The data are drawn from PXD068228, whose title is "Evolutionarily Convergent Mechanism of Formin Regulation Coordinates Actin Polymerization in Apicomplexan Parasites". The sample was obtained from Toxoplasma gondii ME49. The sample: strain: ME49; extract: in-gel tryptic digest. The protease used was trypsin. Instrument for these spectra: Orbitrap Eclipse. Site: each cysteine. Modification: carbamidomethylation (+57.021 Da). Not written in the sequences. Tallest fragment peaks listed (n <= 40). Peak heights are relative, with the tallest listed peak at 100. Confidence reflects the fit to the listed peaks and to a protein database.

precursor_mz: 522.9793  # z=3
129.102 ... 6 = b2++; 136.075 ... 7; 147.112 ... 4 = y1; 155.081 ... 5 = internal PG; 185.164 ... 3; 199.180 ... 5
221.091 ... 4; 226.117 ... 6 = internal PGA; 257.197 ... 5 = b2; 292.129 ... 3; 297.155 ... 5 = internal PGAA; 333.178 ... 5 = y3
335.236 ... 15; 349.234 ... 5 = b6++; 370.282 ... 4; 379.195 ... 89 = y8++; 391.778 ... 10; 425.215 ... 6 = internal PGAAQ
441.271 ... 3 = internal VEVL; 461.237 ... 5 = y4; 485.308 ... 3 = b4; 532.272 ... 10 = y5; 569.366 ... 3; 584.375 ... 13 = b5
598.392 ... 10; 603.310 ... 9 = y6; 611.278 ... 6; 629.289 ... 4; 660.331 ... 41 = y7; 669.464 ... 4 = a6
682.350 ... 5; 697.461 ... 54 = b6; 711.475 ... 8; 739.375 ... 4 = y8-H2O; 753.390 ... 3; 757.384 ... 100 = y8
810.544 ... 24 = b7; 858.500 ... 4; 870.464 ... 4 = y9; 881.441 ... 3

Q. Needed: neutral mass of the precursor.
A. The calculation (m/z − 1.00728) × 3 returns 1565.916 Da.

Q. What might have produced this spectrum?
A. KKVEVLLPGAAQGEK
Confidence in the match: 0.99

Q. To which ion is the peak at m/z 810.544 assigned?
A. You are looking at b7 at m/z 810.544, which corresponds to the first 7 residues (KKVEVLL), charge 1+.

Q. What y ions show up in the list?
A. y1, y3, y4, y5, y6, y7, y8 and y9.

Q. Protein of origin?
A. Heat shock protein (TGME49_324600, S8FZ33), residues 174 to 188; number of other genes with the same peptide: 1.

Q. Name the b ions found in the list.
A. b2, b4, b5, b6 and b7.